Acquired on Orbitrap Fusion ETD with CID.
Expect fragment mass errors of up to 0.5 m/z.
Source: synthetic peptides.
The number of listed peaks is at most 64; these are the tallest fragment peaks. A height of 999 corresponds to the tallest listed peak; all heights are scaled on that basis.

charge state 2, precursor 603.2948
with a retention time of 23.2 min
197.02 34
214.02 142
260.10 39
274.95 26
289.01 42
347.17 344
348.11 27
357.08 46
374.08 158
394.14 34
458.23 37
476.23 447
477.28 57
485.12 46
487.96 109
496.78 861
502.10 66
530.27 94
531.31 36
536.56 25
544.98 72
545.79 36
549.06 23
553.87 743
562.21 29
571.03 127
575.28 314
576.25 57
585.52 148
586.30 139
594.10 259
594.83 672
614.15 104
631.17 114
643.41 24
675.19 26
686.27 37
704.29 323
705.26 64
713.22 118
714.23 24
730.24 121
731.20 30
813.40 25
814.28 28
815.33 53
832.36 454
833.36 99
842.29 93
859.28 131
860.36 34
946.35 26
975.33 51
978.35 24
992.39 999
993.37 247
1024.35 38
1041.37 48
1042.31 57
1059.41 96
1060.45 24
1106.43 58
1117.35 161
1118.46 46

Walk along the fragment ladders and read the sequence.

The precursor sits at m/z 603.2948 with charge 2+, so the neutral mass is 1204.575 Da.

Starting from water plus a proton (19.018), the y series reads from the C-terminus:
y2 260.10: +241.08 = a gap that may be K/Q + L/I (this step gives no order)
y3 347.17: +87.07 = S
y4 476.23: +129.06 = E
y5 575.28: +99.05 = V
y6 704.29: +129.01 = E
y7 832.36: +128.07 = K/Q
y8 992.39: +160.03 = C(+57.02)
y9 1106.43: +114.04 = N
What is left from the last y ion to MH+: 99.15 = V

Take a proton (1.007) as the start and read the b series from the N-terminus:
b2 214.02: +213.01 = a gap that may be G + R, or N + V (this step gives no order)
b3 374.08: +160.06 = C(+57.02)
b4 502.10: +128.02 = K/Q
b5 631.17: +129.07 = E
b6 730.24: +99.07 = V
b7 859.28: +129.04 = E
b8 946.35: +87.07 = S
b9 1059.41: +113.06 = L/I
What remains between the final b ion and the whole peptide (MH+, less water)? 128.16 = K/Q

Matched peptide: VNC(cam)QEVESLK. Calculated mass: 1204.576 Da. Note that the steps do not separate L from I or K from Q.

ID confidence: 0.99
Identified fragments:
992.39: y8
496.78: y8²⁺
553.87: y9²⁺
832.36: y7
476.23: y4
347.17: y3
704.29: y6
575.28: y5
594.10: parent-H2O²⁺
993.37: y8 iso1
374.08: b3
214.02: b2
859.28: b7
730.24: b6
713.22: b6-NH3
631.17: b5
614.15: b5-NH3
833.36: y7 iso1
1059.41: b9
842.29: b7-NH3
502.10: b4
705.26: y6 iso1
1106.43: y9
576.25: y5 iso1
1042.31: b9-NH3
477.28: y4 iso1
815.33: y7-NH3
975.33: y8-NH3
1041.37: b9-H2O
485.12: b4-NH3
357.08: b3-NH3
260.10: y2
458.23: y4-H2O
686.27: y6-H2O
197.02: b2-NH3
860.36: b7 iso1
731.20: b6 iso1
814.28: y7-H2O
946.35: b8
1060.45: b9 iso1
714.23: b6-NH3 iso1